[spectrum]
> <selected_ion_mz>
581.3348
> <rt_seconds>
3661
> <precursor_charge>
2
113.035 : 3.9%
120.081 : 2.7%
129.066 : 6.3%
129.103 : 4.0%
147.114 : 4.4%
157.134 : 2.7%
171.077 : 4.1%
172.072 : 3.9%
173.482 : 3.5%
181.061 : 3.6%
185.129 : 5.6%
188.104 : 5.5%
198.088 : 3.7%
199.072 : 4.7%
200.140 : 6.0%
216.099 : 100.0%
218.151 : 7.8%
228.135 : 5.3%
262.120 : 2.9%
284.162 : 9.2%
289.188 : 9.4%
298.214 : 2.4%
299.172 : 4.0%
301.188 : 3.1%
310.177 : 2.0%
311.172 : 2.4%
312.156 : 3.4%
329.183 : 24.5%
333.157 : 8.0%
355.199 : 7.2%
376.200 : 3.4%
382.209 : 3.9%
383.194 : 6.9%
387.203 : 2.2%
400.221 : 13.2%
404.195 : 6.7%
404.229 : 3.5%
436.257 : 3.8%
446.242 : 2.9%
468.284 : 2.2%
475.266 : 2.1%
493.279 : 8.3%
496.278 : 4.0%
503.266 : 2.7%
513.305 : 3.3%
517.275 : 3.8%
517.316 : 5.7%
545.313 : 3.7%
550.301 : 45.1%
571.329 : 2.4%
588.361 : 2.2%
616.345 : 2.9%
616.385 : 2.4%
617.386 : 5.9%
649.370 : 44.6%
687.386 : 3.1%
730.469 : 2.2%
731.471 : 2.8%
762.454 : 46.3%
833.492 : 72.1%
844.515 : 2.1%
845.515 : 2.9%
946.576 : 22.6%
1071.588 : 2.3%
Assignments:
  147.114 y1
  218.151 y2
  289.188 y3
  436.257 y4
  493.279 y5
  550.301 y6
  649.370 y7
  762.454 y8
  833.492 y9
  946.576 y10
  216.099 b2
  329.183 b3
  400.221 b4
  513.305 b5
  129.103 y1-H2O
  200.140 y2-H2O
  198.088 b2-H2O
  199.072 b2-NH3
  311.172 b3-H2O
  312.156 b3-NH3
  382.209 b4-H2O
  383.194 b4-NH3
  496.278 b5-NH3
  188.104 a2
  301.188 a3
  157.134 int(IA-CO)
  185.129 int(IA)
  228.135 int(NI)
  262.120 int(GGF)
  298.214 int(IAL)
  299.172 int(NIA)
  333.157 int(GGFA)
  120.081 Imm-F
ID: TNIALVGGFAAK
Conf.: 0.99
Could also be: none found
PTMs: none; Elemental formula: C53H88N14O15; Theoretical neutral mass: 1160.6554 Da; Precursor mass error: -0.3 ppm; Explained intensity: 81%; Cleavages seen: 10 of 11; Source protein: Ferrous iron transport protein B (feoB, Q728N2); Species: Nitratidesulfovibrio vulgaris

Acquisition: The sample was obtained from Nitratidesulfovibrio vulgaris str. Hildenborough. Sample conditions: strain: Hildenborough DSM 644; material: whole cell pellet; treatment: no sulfamethoxazole; dose: 0 µM; medium: hydrogen, acetate, sulfate; time: day 31, late stationary phase; extract: tryptic digest of crude extract. Protease: trypsin. Fragmentation was carried out by HCD, with Orbitrap Fusion as the instrument.